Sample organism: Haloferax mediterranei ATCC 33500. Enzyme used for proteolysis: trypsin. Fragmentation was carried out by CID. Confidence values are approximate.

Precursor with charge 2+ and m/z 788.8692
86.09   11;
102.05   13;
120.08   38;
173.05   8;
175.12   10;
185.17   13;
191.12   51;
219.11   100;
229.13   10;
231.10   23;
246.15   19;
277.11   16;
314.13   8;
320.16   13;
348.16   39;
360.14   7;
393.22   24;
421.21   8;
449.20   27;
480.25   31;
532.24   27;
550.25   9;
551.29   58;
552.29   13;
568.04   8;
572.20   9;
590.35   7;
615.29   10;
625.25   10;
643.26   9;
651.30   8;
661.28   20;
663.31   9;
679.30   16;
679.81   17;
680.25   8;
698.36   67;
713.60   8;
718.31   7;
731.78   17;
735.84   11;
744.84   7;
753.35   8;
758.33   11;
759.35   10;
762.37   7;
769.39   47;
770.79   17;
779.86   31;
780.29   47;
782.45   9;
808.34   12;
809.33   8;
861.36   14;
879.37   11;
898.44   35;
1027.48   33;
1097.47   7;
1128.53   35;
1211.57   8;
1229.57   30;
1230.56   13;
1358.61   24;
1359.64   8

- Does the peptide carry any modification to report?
  Negative.

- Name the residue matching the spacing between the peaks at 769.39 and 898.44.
  The gap equals 129.05 and corresponds to glutamate (E), which has a residue mass of 129.04.

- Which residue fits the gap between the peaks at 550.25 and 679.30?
  The gap equals 129.05 and corresponds to glutamate (E), which has a residue mass of 129.04.

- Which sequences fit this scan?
  AFETTEEAFASFAR
Probability: 99%
Other candidates: none

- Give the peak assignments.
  [(219.11, "b(2)"), (698.36, "y(6)"), (551.29, "y(5)"), (191.12, "a(2)"), (769.39, "y(7)"), (348.16, "b(3)"), (120.08, "F immonium"), (1128.53, "y(10)"), (898.44, "y(8)"), (1027.48, "y(9)"), (779.86, "prec-H2O 2+"), (480.25, "y(4)"), (1229.57, "y(11)"), (449.20, "b(4)"), (532.24, "b(5)-H2O"), (1358.61, "y(12)"), (393.22, "y(3)"), (231.10, "int(ET)"), (661.28, "b(6)-H2O"), (246.15, "y(2)"), (679.81, "y(12) 2+"), (679.30, "b(6)"), (861.36, "b(8)-H2O"), (102.05, "E immonium"), (320.16, "a(3)"), (808.34, "b(7)"), (879.37, "b(8)"), (229.13, "y(2)-NH3"), (175.12, "y(1)"), (615.29, "y(11) 2+"), (550.25, "b(5)"), (753.35, "y(13) 2+"), (421.21, "a(4)"), (1211.57, "y(11)-H2O"), (1097.47, "b(10)"), (744.84, "y(13)-NH3 2+"), (360.14, "int(TEE)")]